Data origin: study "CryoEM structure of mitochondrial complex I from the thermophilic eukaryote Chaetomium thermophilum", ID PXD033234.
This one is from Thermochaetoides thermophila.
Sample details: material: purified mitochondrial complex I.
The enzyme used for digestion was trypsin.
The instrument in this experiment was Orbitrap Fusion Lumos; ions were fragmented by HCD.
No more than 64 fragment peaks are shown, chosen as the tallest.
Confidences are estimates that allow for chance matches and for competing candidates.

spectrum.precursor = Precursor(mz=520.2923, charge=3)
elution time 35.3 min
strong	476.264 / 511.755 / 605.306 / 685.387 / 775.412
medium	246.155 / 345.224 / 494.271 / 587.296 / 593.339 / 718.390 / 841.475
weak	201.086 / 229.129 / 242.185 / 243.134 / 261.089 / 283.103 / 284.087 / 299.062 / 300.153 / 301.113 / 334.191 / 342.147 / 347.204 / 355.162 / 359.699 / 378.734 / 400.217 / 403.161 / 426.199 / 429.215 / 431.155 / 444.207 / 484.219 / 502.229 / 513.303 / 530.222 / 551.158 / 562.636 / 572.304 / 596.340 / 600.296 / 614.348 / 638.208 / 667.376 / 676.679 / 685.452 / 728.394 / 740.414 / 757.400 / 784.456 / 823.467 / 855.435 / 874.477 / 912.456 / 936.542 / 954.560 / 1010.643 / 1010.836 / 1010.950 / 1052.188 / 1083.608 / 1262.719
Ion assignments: 246.155 -> y2, 345.224 -> y3, 476.264 -> y4, 605.306 -> y5, 718.390 -> y6, 359.699 -> y6^2, 775.412 -> y7, 874.477 -> y8, 242.185 -> b2, 513.303 -> b5, 614.348 -> b6, 685.387 -> b7, 784.456 -> b8, 841.475 -> b9, 954.560 -> b10, 1083.608 -> b11, 229.129 -> y2-NH3, 587.296 -> y5-H2O, 757.400 -> y7-H2O, 596.340 -> b6-H2O, 667.376 -> b7-H2O, 334.191 -> b7-H2O^2, 823.467 -> b9-H2O, 936.542 -> b10-H2O, 201.086 -> int. AE, 243.134 -> int. IE, 261.089 -> int. EM, 300.153 -> int. GIE, 400.217 -> int. KAEA
What it could be:
  LKAEATAVGIEMVAR	very strong
Chemical formula: C67H119N19O21S | Error: +0.1 ppm | Matched intensity: 70% | Bonds covered: 10 of 14 | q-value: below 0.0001 | Source protein: Prohibitin-like protein (CTHT_0041710, G0SAB8) | Neutral mass: 1557.855 Da | Residues whose order the peaks leave open: L1-K2, A3-A5, A14-R15
Likely also present: QGDFVFTAR (2+, m/z 520.76): 301.113 -> b3, 347.204 -> y3, 494.271 -> y4, 593.339 -> y5, 855.435 -> y7, 912.456 -> y8